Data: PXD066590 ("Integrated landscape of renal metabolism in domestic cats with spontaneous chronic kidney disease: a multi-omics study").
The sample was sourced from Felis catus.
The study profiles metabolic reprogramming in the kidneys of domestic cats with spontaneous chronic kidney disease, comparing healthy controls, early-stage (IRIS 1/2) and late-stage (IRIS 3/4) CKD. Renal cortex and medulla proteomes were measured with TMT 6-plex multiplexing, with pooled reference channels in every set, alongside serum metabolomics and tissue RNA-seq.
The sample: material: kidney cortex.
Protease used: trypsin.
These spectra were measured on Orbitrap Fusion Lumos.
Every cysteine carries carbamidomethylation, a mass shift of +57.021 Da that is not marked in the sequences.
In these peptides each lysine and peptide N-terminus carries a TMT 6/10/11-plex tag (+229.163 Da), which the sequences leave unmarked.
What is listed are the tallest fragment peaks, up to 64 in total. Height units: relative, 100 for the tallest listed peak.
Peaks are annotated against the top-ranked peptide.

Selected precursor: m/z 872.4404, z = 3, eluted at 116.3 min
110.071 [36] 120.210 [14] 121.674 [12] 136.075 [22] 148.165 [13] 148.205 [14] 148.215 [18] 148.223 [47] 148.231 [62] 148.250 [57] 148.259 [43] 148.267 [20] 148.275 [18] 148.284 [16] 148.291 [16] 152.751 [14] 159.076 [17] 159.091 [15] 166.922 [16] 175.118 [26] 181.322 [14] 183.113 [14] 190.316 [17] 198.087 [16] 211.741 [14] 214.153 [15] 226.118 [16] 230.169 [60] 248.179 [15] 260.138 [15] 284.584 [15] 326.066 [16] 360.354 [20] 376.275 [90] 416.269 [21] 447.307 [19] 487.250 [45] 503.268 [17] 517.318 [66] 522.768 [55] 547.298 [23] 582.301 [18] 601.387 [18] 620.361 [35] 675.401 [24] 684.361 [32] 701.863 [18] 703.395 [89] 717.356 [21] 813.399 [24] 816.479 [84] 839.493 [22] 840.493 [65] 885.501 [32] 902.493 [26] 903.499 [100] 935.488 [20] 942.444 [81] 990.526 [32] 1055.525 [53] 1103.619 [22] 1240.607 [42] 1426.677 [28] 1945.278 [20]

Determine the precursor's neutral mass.
(m/z − 1.00728) × 3 = 2614.299 Da.

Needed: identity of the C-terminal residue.
Arginine (R)

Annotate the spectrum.
| m/z | ion |
|---|---|
| 110.07 | immonium H |
| 159.09 | immonium W |
| 175.12 | y1 |
| 230.17 | whole tag |
| 416.27 | b2 |
| 517.32 | b3 |
| 547.30 | y4 |
| 675.40 | a4 |
| 684.36 | y5 |
| 703.40 | b4 |
| 813.40 | y6 |
| 816.48 | b5 |
| 885.50 | b6-H2O |
| 903.50 | b6 |
| 942.44 | y7 |
| 1055.53 | y8 |
| 1240.61 | y10 |
| 1426.68 | y12 |

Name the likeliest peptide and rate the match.
SVTWISAGSADAGQLEEHCLVR (firm, 99%)